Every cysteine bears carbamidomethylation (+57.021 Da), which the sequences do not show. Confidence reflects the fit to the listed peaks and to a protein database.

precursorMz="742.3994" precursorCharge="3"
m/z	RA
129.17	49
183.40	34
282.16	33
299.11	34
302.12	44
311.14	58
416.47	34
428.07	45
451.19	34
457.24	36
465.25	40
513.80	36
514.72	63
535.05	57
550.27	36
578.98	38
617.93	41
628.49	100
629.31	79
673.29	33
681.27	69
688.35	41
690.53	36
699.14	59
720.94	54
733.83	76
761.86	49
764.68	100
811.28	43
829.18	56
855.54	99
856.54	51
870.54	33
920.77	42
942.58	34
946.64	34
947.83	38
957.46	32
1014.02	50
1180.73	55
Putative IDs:
1) AQWALKPGGTLGVWSGTPDRK (90%)
Molecular formula: C101H157N29O28; Theoretical neutral mass: 2224.1753 Da; Precursor error: +0.5 ppm; Backbone bonds with an ion: 8 of 20; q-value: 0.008; Measured neutral mass: 2224.176 Da; Stretches of unproven order: A1-Q2, L5-K6, P7-G12, G16-K21
Ion assignments: 673.29 -> y6 | 946.64 -> y8 | 764.68 -> y15(2+) | 920.77 -> y18(2+) | 1014.02 -> y19(2+) | 457.24 -> b4 | 1180.73 -> b12 | 733.83 -> b14(2+) | 129.17 -> y1-H2O

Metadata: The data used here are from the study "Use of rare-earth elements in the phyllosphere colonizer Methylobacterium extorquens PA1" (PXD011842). The origin of the sample is Methylorubrum extorquens PA1. Enzyme: trypsin. Setup: Orbitrap Fusion, HCD. Fragments were measured at unit resolution, so match them within 0.5 m/z.